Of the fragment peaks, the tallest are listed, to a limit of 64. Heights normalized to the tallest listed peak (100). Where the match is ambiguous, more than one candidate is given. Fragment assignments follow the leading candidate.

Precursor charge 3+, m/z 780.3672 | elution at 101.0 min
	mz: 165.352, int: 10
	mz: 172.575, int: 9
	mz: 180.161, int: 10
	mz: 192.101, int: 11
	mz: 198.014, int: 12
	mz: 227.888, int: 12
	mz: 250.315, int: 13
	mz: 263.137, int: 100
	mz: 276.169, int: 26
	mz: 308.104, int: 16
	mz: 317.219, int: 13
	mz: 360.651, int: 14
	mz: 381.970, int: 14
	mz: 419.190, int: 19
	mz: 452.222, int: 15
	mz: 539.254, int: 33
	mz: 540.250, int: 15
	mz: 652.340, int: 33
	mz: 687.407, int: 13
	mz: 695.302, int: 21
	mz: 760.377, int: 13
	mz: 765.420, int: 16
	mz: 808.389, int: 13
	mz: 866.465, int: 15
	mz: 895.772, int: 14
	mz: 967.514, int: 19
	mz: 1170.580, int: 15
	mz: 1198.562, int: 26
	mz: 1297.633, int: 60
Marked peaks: a(2) (276.169), b(3) (419.190), y(3) (452.222), y(4) (539.254), y(5) (652.340), b(5) (695.302), y(6) (765.420), b(6) (808.389), y(7) (866.465), y(8) (967.514)
Sequence: (+57.02)-VFDFELSSQDM(+15.99)TTLLSYNR
Match probability: 0.70
Competing matches: another sequence or form (0.30)
Measured neutral mass: 2338.080 Da

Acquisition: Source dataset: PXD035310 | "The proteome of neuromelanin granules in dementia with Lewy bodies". Source species: Homo sapiens. Peptides were produced with trypsin as the protease. The spectra come from Orbitrap Fusion Lumos, and fragmentation was by HCD.